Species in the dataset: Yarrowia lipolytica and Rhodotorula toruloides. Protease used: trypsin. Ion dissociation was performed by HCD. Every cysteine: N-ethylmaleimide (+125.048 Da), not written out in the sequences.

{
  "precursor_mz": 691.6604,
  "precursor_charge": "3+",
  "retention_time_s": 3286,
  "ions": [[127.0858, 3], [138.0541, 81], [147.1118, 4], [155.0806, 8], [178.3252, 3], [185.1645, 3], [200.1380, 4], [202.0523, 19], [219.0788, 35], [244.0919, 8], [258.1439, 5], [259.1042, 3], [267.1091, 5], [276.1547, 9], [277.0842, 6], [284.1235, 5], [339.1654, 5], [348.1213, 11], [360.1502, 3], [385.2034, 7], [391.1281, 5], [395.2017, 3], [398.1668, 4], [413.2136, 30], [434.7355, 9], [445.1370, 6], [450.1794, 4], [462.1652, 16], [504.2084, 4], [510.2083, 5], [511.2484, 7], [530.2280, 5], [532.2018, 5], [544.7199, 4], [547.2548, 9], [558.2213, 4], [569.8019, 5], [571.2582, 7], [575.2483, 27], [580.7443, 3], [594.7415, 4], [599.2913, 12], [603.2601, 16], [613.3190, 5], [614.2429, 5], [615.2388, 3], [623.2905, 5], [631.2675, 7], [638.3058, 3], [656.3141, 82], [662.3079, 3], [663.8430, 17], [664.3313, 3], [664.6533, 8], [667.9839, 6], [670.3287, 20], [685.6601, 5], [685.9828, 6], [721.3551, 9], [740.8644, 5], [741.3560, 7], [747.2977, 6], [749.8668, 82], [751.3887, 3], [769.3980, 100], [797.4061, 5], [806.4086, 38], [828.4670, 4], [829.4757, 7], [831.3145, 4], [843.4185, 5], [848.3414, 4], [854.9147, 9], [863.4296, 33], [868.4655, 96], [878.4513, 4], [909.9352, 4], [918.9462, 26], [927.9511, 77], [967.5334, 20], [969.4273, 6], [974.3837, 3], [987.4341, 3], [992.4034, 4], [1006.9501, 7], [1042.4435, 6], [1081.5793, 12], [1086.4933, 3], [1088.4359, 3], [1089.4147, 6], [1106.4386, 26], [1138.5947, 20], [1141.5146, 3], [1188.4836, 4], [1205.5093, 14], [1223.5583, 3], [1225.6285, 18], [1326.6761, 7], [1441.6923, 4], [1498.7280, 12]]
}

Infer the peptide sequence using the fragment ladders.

Precursor: m/z 691.6604; charge: 3+; neutral mass: 2071.959 Da.

From a start of water plus a proton (19.018), the y ions read from the C-terminal end:
y1 147.1118: +128.0940 = K
y2 276.1547: +129.0429 = E
y3 413.2136: +137.0589 = H
y4 599.2913: +186.0777 = W
y5 656.3141: +57.0228 = G
y6 769.3980: +113.0839 = L/I
y7 868.4655: +99.0675 = V
y8 967.5334: +99.0679 = V
y9 1081.5793: +114.0459 = N
y10 1138.5947: +57.0154 = G
y11 1225.6285: +87.0338 = S
y12 1326.6761: +101.0476 = T
y13 1441.6923: +115.0162 = D
y14 1498.7280: +57.0357 = G
MH+ - last y ion: 574.24 = a stretch that the mass alone does not identify

From a start of one proton (1.007), the b ions read from the N-terminal end:
b2 219.0788: +218.0715 = a gap, perhaps A + M(+15.99), or M + S
b3 348.1213: +129.0425 = E
b4 462.1652: +114.0439 = N
b5 575.2483: +113.0831 = L/I
b7 747.2977: +172.0494 = a gap, perhaps D + G
b8 848.3414: +101.0437 = T
b10 992.4034: +144.0620 = a gap, perhaps G + S
b11 1106.4386: +114.0352 = N
b12 1205.5093: +99.0707 = V

Sequence with mass gaps: [218.0715 Da]ENLGDTSGNVVLGWHEK. L stands for leucine or isoleucine, which have the same mass.

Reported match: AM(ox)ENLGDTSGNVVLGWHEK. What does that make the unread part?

218.0715 = AM(ox) (calculated 218.073)
Its calculated mass is 2071.963 Da, and the precursor gives 2071.959.

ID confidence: 0.99
Identified fragments: 769.3980 -> y6+, 868.4655 -> y7+, 656.3141 -> y5+, 749.8668 -> y14++, 927.9511 -> y17++, 806.4086 -> y15++, 219.0788 -> b2+, 863.4296 -> y16++, 413.2136 -> y3+, 575.2483 -> b5+, 1106.4386 -> b11+, 918.9462 -> y17-H2O++, 967.5334 -> y8+, 670.3287 -> p-CH4SO+++, 1138.5947 -> y10+, 1225.6285 -> y11+, 663.8430 -> y12++, 462.1652 -> b4+, 1205.5093 -> b12+, 1498.7280 -> y14+, 599.2913 -> y4+, 1081.5793 -> y9+, 348.1213 -> b3+, 276.1547 -> y2+, 721.3551 -> y13++, 854.9147 -> y16-NH3++, 547.2548 -> a5+, 434.7355 -> y7++, 244.0919 -> internal EN, 155.0806 -> b2-CH4SO+, 741.3560 -> y14-NH3++, 1326.6761 -> y12+, 385.2034 -> y6++, 511.2484 -> b5-CH4SO+, 747.2977 -> b7+, 277.0842 -> internal M(ox)E, 1042.4435 -> b11-CH4SO+, 1089.4147 -> b11-NH3+, 667.9839 -> y18+++, 685.9828 -> p-NH3+++, 445.1370 -> b4-NH3+, 267.1091 -> internal HE, 284.1235 -> b3-CH4SO+, 740.8644 -> y14-H2O++, 569.8019 -> y10++, 258.1439 -> y2-H2O+, 685.6601 -> p-H2O+++, 391.1281 -> internal M(ox)EN, 797.4061 -> y15-H2O++, 613.3190 -> y11++, 510.2083 -> internal GWHE, 992.4034 -> b10+, 558.2213 -> b5-NH3+, 1441.6923 -> y13+, 848.3414 -> b8+, 1188.4836 -> b12-NH3+, 147.1118 -> y1+, 398.1668 -> b4-CH4SO+, 504.2084 -> internal M(ox)ENL, 831.3145 -> b8-NH3+, 360.1502 -> internal TSGN, 751.3887 -> y6-H2O+, 1088.4359 -> b11-H2O+, 974.3837 -> b10-H2O+, 638.3058 -> y5-H2O+, 259.1042 -> internal SGN, 615.2388 -> b6-NH3+, 1141.5146 -> b12-CH4SO+, 395.2017 -> y3-H2O+